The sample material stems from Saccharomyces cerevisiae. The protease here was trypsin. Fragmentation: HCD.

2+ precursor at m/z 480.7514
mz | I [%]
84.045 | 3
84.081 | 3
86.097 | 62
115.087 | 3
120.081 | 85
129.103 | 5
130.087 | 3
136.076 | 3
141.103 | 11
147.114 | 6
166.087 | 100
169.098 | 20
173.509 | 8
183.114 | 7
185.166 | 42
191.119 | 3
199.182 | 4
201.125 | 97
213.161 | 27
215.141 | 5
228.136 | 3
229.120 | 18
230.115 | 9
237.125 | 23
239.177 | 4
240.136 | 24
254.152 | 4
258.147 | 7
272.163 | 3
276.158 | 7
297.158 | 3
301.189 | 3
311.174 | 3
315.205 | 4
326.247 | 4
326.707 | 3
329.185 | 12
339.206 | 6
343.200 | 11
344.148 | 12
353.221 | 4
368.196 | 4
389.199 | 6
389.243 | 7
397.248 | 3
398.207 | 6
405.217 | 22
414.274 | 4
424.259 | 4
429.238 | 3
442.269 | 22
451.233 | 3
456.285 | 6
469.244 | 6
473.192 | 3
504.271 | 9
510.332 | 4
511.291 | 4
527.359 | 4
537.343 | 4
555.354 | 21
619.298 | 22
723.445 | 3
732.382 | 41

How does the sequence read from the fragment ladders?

The precursor m/z of 480.7514 at charge 2+ translates to a neutral mass of 959.488 Da.

y ladder from the C-terminus, baseline water + proton = 19.018:
y1 147.114: +128.096 = K
y2 276.158: +129.044 = E
y3 389.243: +113.085 = L/I
y4 504.271: +115.028 = D
y5 619.298: +115.027 = D
y6 732.382: +113.084 = L/I
Mass difference, last y ion to MH+: 228.11 = a gap consistent with D + L/I, or E + V

What the steps support is <228.11>LDDLEK; they leave the rest open. L is written for L/I.

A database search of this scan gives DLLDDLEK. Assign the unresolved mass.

The gap of 228.11 is DL, calculated 228.111.
Calculated mass 959.481 Da; observed 959.488 Da.

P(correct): 0.99
What each peak is: y1 147.114 | y2 276.158 | y3 389.243 | y4 504.271 | y5 619.298 | y6 732.382 | b2 229.120 | y1-H2O 129.103 | y1-NH3 130.087 | y2-H2O 258.147 | a2 201.125 | LDD internal 344.148 | DDLE internal 473.192 | imm. E-H2O 84.045 | imm. K-NH3 84.081 | imm. L/I 86.097